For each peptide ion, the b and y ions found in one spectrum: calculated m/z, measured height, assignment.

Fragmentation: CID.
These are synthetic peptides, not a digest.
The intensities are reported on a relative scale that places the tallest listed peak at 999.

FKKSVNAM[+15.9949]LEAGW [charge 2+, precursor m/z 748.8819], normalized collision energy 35
262.119 ; intensité 200 [y2]
276.171 ; intensité 200 [b2]
333.156 ; intensité 200 [y3]
404.266 ; intensité 80 [b3]
462.198 ; intensité 160 [y4]
491.298 ; intensité 80 [b4]
518.286 ; intensité 80 [b9++]
575.282 ; intensité 320 [y5]
582.808 ; intensité 360 [b10++]
590.366 ; intensité 360 [b5]
611.300 ; intensité 80 [y11++]
618.326 ; intensité 999 [b11++]
646.837 ; intensité 959 [b12++]
675.348 ; intensité 160 [y12++]
704.409 ; intensité 440 [b6]
722.318 ; intensité 200 [y6]
775.446 ; intensité 440 [b7]
793.355 ; intensité 120 [y7]
907.398 ; intensité 160 [y8]
922.482 ; intensité 320 [b8]
1006.466 ; intensité 80 [y9]
1035.566 ; intensité 360 [b9]
1093.498 ; intensité 80 [y10]
1164.608 ; intensité 599 [b10]
1221.593 ; intensité 400 [y11]
1235.645 ; intensité 240 [b11]
1292.667 ; intensité 120 [b12]

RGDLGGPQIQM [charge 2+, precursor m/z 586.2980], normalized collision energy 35
278.117 ; intensité 200 [y2]
278.646 ; intensité 20 [b6++]
329.157 ; intensité 30 [b3]
391.201 ; intensité 210 [y3]
442.241 ; intensité 70 [b4]
447.743 ; intensité 669 [b9++]
499.262 ; intensité 90 [b5]
511.773 ; intensité 999 [b10++]
556.284 ; intensité 120 [b6]
616.312 ; intensité 60 [y5]
653.337 ; intensité 10 [b7]
673.334 ; intensité 40 [y6]
730.355 ; intensité 40 [y7]
781.395 ; intensité 440 [b8]
894.479 ; intensité 729 [b9]
1022.538 ; intensité 120 [b10]

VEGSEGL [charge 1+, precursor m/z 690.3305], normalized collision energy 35
229.118 ; intensité 110 [b2]
286.140 ; intensité 130 [b3]
318.166 ; intensité 130 [y3]
373.172 ; intensité 230 [b4]
405.198 ; intensité 130 [y4]
462.219 ; intensité 699 [y5]
502.214 ; intensité 999 [b5]
559.236 ; intensité 330 [b6]
591.262 ; intensité 160 [y6]

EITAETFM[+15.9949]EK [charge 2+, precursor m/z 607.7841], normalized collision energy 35
243.134 ; intensité 80 [b2]
276.155 ; intensité 40 [y2]
344.182 ; intensité 40 [b3]
415.219 ; intensité 40 [b4]
423.191 ; intensité 160 [y3]
436.197 ; intensité 30 [y7++]
486.721 ; intensité 450 [y8++]
543.263 ; intensité 20 [y9++]
544.261 ; intensité 80 [b5]
570.259 ; intensité 370 [y4]
645.309 ; intensité 50 [b6]
671.307 ; intensité 999 [y5]
792.377 ; intensité 20 [b7]
800.349 ; intensité 719 [y6]
871.387 ; intensité 290 [y7]
939.413 ; intensité 30 [b8]
972.434 ; intensité 529 [y8]
1068.455 ; intensité 10 [b9]

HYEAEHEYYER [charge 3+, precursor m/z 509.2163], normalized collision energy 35
175.119 ; intensité 60 [y1]
301.130 ; intensité 150 [b2]
304.162 ; intensité 40 [y2]
380.169 ; intensité 20 [y5++]
384.159 ; intensité 629 [b6++]
430.172 ; intensité 60 [b3]
448.698 ; intensité 929 [y6++]
467.225 ; intensité 220 [y3]
501.209 ; intensité 110 [b4]
530.212 ; intensité 140 [b8++]
548.738 ; intensité 140 [y8++]
611.744 ; intensité 90 [b9++]
613.260 ; intensité 260 [y9++]
630.288 ; intensité 999 [y4]
676.265 ; intensité 140 [b10++]
694.791 ; intensité 999 [y10++]
759.331 ; intensité 519 [y5]
767.311 ; intensité 80 [b6]
896.390 ; intensité 70 [y6]
1025.432 ; intensité 10 [y7]
1096.469 ; intensité 20 [y8]

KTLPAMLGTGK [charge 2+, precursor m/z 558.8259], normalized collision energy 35
204.134 ; intensité 20 [y2]
230.150 ; intensité 40 [b2]
305.182 ; intensité 10 [y3]
339.186 ; intensité 130 [y7++]
343.234 ; intensité 100 [b3]
362.203 ; intensité 50 [y4]
387.713 ; intensité 80 [y8++]
444.255 ; intensité 60 [y9++]
457.262 ; intensité 10 [b9++]
475.287 ; intensité 60 [y5]
485.773 ; intensité 10 [b10++]
494.778 ; intensité 50 [y10++]
511.324 ; intensité 10 [b5]
606.328 ; intensité 50 [y6]
642.364 ; intensité 30 [b6]
677.365 ; intensité 60 [y7]
755.448 ; intensité 30 [b7]
774.418 ; intensité 999 [y8]
812.470 ; intensité 10 [b8]
887.502 ; intensité 370 [y9]
913.518 ; intensité 30 [b9]
970.539 ; intensité 120 [b10]
988.550 ; intensité 699 [y10]

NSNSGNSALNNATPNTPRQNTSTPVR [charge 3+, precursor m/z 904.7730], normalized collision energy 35
574.222 ; intensité 10 [b6]
578.315 ; intensité 80 [y10++]
628.839 ; intensité 60 [y11++]
685.860 ; intensité 10 [y12++]
734.387 ; intensité 999 [y13++]
784.911 ; intensité 260 [y14++]
820.429 ; intensité 120 [y15++]
845.375 ; intensité 20 [b9]
877.451 ; intensité 160 [y16++]
934.472 ; intensité 240 [y17++]
959.418 ; intensité 20 [b10]
991.014 ; intensité 240 [y18++]
1026.976 ; intensité 170 [b20++]
1070.049 ; intensité 190 [y20++]
1127.070 ; intensité 100 [y21++]
1144.498 ; intensité 40 [b12]
1155.623 ; intensité 220 [y10]
1199.097 ; intensité 220 [y23++]
1245.545 ; intensité 80 [b13]
1256.671 ; intensité 90 [y11]
1557.689 ; intensité 10 [b16]

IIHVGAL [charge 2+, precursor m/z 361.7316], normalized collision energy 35
132.102 ; intensité 290 [y1]
203.139 ; intensité 100 [y2]
227.175 ; intensité 60 [b2]
260.160 ; intensité 40 [y3]
296.184 ; intensité 50 [b6++]
463.303 ; intensité 90 [b4]
496.288 ; intensité 280 [y5]
520.324 ; intensité 100 [b5]
591.361 ; intensité 999 [b6]
609.372 ; intensité 220 [y6]

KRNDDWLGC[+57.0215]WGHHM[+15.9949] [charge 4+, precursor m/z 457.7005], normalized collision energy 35
166.053 ; intensité 235 [y1]
200.127 ; intensité 29 [b3++]
220.589 ; intensité 44 [y3++]
228.429 ; intensité 29 [y5+++]
249.100 ; intensité 397 [y4++]
257.640 ; intensité 309 [b4++]
272.465 ; intensité 103 [b6+++]
281.772 ; intensité 29 [y6+++]
285.203 ; intensité 59 [b2]
300.780 ; intensité 73 [y7+++]
303.112 ; intensité 162 [y2]
310.159 ; intensité 59 [b7+++]
315.154 ; intensité 661 [b5++]
329.167 ; intensité 73 [b8+++]
338.474 ; intensité 88 [y8+++]
342.140 ; intensité 206 [y5++]
382.510 ; intensité 176 [b9+++]
399.246 ; intensité 191 [b3]
400.501 ; intensité 543 [y9+++]
408.193 ; intensité 382 [b6++]
422.155 ; intensité 264 [y6++]
438.843 ; intensité 485 [y10+++]
440.171 ; intensité 617 [y3]
444.536 ; intensité 206 [b10+++]
450.666 ; intensité 353 [y7++]
463.544 ; intensité 29 [b11+++]
464.735 ; intensité 147 [b7++]
477.185 ; intensité 15 [y11+++]
493.246 ; intensité 220 [b8++]
497.193 ; intensité 426 [y4]
507.208 ; intensité 999 [y8++]
509.230 ; intensité 73 [b12+++]
514.273 ; intensité 73 [b4]
515.200 ; intensité 103 [y12+++]
554.916 ; intensité 940 [b13+++]
567.233 ; intensité 250 [y13+++]
573.261 ; intensité 720 [b9++]
600.247 ; intensité 881 [y9++]
629.300 ; intensité 176 [b5]
657.761 ; intensité 514 [y10++]
666.301 ; intensité 44 [b10++]
683.272 ; intensité 309 [y5]
694.812 ; intensité 29 [b11++]
715.274 ; intensité 29 [y11++]
763.341 ; intensité 264 [b12++]
815.379 ; intensité 29 [b6]
843.302 ; intensité 29 [y6]
900.324 ; intensité 118 [y7]

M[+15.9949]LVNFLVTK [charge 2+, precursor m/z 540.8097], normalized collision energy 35
230.660 ; intensité 37 [y4++]
248.160 ; intensité 171 [y2]
261.127 ; intensité 292 [b2]
347.229 ; intensité 146 [y3]
360.195 ; intensité 402 [b3]
361.216 ; intensité 61 [y6++]
410.750 ; intensité 24 [y7++]
460.313 ; intensité 122 [y4]
474.238 ; intensité 49 [b4]
607.381 ; intensité 146 [y5]
621.307 ; intensité 61 [b5]
721.424 ; intensité 889 [y6]
734.391 ; intensité 85 [b6]
820.493 ; intensité 999 [y7]
833.459 ; intensité 146 [b7]
933.577 ; intensité 73 [y8]
934.507 ; intensité 61 [b8]